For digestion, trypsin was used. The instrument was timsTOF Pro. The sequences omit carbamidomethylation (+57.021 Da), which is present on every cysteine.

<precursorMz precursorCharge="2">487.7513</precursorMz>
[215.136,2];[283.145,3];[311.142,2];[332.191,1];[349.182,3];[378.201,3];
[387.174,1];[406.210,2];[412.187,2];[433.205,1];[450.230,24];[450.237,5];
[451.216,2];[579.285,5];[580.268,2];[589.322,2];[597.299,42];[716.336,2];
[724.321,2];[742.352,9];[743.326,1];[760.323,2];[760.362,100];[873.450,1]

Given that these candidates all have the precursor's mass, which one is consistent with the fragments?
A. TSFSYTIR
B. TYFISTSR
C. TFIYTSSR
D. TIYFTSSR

Best fit: D

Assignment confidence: 99%
Peaks accounted for: 215.136 is b2; 349.182 is y3; 378.201 is b3; 412.187 is int. YFT; 433.205 is y4-NH3; 450.230 is y4; 579.285 is y5-H2O; 580.268 is y5-NH3; 597.299 is y5; 742.352 is y6-H2O; 743.326 is y6-NH3; 760.362 is y6; 873.450 is y7